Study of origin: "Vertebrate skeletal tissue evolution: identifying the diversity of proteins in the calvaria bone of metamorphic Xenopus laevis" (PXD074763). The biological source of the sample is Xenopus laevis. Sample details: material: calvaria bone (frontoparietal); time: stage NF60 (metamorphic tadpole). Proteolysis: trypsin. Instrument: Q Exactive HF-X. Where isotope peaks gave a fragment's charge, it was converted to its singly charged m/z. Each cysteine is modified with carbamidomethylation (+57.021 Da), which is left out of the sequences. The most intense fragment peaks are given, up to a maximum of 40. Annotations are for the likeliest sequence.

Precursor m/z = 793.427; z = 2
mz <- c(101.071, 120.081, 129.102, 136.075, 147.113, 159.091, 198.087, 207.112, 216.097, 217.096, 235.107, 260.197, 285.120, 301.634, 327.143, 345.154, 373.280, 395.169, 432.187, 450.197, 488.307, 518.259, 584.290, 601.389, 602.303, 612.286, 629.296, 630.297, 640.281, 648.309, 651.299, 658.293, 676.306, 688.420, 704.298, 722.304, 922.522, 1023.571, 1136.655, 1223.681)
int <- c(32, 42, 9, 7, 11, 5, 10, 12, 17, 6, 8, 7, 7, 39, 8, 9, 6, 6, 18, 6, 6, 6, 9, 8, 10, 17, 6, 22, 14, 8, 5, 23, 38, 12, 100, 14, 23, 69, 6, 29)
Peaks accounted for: 101.071 (imm. Q) | 120.081 (imm. F) | 129.102 (y_1-H2O) | 147.113 (y_1) | 198.087 (int(SQ-H2O)) | 207.112 (a_2) | 216.097 (int(SQ)) | 217.096 (b_2-H2O) | 235.107 (b_2) | 260.197 (y_2) | 345.154 (b_3-H2O) | 373.280 (y_3) | 432.187 (b_4-H2O) | 450.197 (b_4) | 488.307 (y_4) | 601.389 (y_5) | 688.420 (y_6) | 922.522 (y_8) | 1023.571 (y_9) | 1136.655 (y_10) | 1223.681 (y_11)
Possible sequences:
1) FSQSITSFSIDLLK: confident, 99%
Modified residues: none
Chemical formula: C73H116N16O23
Backbone bonds with an ion: 11 of 13
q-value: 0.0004
Protein match: MGC86518 protein (serpinf2.S, Q66IN0)
Location: 329-342
Observed mass: 1584.839 Da
Residues the ladder does not order: F1-S2, S7-F8